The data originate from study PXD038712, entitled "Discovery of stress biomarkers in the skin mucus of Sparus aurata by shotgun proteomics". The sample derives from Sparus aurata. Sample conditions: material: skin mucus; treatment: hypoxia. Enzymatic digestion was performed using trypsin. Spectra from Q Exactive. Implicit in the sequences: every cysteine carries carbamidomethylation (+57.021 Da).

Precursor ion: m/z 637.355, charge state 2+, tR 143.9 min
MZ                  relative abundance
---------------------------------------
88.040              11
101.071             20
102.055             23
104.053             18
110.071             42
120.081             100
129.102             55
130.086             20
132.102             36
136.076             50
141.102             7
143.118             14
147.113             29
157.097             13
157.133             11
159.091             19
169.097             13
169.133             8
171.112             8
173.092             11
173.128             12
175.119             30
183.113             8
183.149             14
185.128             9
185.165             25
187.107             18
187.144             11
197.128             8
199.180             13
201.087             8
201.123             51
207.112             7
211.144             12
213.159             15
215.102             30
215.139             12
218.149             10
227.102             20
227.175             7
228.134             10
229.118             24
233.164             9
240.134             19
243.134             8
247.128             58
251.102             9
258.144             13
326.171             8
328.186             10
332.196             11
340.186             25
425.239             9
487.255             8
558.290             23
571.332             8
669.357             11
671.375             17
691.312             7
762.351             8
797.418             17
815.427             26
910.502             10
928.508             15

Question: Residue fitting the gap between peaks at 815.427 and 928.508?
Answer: The gap amounts to 113.081; the matching residue is leucine or isoleucine (L/I) at residue mass 113.084.

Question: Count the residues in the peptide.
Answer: Residues: 11.

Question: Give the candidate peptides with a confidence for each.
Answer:
1. EKPEIFAIVDI: almost certain

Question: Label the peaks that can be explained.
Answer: 132.102: y1, 247.128: y2, 258.144: b2, 815.427: b7, 928.508: b8, 229.118: y2-H2O, 328.186: y3-H2O, 240.134: b2-H2O, 797.418: b7-H2O, 910.502: b8-H2O, 102.055: a1, 332.196: internal IFA, 340.186: internal PEI, 487.255: internal PEIF, 558.290: internal PEIFA, 671.375: internal PEIFAI, 88.040: immonium D, 120.081: immonium F

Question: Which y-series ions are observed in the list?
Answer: y1 and y2.

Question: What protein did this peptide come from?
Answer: Protein archease (ZBTB8OS, A0A671XGJ0), residues 142 to 152.

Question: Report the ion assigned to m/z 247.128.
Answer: m/z 247.128 is due to y2, that is, the last 2 residues (DI), charge 1+.